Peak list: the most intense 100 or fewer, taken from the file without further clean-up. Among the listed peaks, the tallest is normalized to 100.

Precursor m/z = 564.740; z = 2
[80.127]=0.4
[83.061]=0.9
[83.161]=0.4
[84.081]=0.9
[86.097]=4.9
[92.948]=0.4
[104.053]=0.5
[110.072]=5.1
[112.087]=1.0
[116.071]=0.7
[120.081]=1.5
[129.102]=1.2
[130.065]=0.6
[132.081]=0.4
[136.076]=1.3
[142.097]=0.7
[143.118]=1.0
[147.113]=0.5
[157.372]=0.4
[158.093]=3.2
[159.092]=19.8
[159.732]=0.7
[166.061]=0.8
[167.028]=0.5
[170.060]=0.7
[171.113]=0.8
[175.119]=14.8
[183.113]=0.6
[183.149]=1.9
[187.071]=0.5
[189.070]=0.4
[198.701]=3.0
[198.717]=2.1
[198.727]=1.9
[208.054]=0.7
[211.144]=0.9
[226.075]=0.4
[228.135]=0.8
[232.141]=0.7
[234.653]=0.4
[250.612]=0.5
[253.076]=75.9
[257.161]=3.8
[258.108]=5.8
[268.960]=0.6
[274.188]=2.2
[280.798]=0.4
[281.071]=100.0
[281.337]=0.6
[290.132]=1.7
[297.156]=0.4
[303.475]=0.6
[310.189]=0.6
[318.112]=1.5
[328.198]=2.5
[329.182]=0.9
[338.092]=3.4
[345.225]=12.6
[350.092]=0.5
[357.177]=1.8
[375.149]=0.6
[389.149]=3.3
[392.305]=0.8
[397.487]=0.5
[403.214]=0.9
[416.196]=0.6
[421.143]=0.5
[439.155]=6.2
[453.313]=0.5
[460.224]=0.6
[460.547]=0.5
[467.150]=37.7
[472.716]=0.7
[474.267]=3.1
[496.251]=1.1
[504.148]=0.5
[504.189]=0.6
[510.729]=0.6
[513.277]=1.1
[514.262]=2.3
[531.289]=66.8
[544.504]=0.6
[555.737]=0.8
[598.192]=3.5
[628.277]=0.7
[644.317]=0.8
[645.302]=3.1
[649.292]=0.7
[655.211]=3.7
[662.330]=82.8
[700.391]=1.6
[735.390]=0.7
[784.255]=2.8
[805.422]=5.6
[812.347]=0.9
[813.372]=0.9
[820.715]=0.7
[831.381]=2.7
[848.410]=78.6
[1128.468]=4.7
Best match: C[Pyro-carbamidomethyl]HWMGEAVR 75%
Assigned peaks:
Imm-M	104.053
Imm-H	110.072
Imm-R-NH3	112.087
int AV-CO	143.118
y1-NH3	158.093
Imm-W	159.092
int AV	171.113
y1	175.119
int GE	187.071
int MG	189.070
a2	253.076
y2-NH3	257.161
int GEA	258.108
y2	274.188
b2	281.071
int MGE	318.112
y3-NH3	328.198
y3	345.225
int GEAV	357.177
int WMG	375.149
int MGEA	389.149
y7-NH3 2+	416.196
a3	439.155
b3	467.150
y4	474.267
int WMGE	504.189
y5-H2O	513.277
y5-NH3	514.262
y5	531.289
precursor-H2O 2+	555.737
b4	598.192
y6-H2O	644.317
y6-NH3	645.302
b5	655.211
y6	662.330
b6	784.255
y7-NH3	831.381
y7	848.410
precursor	1128.468

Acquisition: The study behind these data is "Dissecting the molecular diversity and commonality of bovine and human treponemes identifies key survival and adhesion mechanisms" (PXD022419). Experimental condition: organism: Treponema phagedenis; material: cell pellet. Digestion protease: trypsin. Measured on Q Exactive.